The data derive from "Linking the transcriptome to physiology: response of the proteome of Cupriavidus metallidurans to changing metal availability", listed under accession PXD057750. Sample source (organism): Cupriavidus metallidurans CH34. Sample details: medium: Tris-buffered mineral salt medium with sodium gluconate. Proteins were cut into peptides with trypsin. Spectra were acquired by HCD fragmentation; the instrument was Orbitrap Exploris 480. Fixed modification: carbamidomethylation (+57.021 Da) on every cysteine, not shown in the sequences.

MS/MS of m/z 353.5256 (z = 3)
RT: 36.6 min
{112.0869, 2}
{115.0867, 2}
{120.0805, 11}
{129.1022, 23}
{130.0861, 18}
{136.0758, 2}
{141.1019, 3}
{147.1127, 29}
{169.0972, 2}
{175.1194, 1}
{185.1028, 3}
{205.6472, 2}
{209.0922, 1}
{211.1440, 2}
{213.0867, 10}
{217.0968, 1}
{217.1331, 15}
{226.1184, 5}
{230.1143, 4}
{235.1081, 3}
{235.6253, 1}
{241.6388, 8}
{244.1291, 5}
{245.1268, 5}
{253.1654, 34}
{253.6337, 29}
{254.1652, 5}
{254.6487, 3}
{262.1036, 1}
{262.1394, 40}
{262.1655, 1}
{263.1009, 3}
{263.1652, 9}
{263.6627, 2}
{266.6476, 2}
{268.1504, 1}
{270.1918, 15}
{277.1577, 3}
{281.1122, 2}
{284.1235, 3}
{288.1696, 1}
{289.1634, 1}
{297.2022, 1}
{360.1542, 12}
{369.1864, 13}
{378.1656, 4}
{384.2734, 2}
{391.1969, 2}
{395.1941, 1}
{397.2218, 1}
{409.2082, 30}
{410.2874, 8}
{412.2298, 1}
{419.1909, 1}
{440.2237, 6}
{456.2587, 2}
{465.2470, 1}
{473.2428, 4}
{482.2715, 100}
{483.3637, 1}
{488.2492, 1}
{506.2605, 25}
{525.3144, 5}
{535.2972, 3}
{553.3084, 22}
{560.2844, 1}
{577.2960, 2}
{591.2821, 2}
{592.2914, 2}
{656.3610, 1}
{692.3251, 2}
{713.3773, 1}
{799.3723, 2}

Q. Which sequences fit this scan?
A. IRPDAPFDK
Estimated probability: 0.99

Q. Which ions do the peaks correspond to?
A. 147.11 (y1), 262.14 (y2), 409.21 (y3), 506.26 (y4), 253.63 (y4^2+), 577.30 (y5), 692.33 (y6), 395.19 (y7^2+), 473.24 (y8^2+), 270.19 (b2), 482.27 (b4), 241.64 (b4^2+), 553.31 (b5), 277.16 (b5^2+), 129.10 (y1-H2O), 130.09 (y1-NH3), 244.13 (y2-H2O), 391.20 (y3-H2O), 488.25 (y4-H2O), 253.17 (b2-NH3), 175.12 (b3-H2O^2+), 465.25 (b4-NH3), 535.30 (b5-H2O), 268.15 (b5-H2O^2+), 525.31 (a5), 141.10 (internal AP-CO), 169.10 (internal AP), 213.09 (internal PD), 217.13 (internal PF-CO), 235.11 (internal FD-CO), 245.13 (internal PF), 263.10 (internal FD), 284.12 (internal PDA), 360.15 (internal PFD), 369.19 (internal RPD), 440.22 (internal RPDA), 112.09 (imm(R-NH3)), 120.08 (imm(F))

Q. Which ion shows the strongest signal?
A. Ion: b4. m/z: 482.2715. Corresponds to the first 4 residues (IRPD), charge 1+.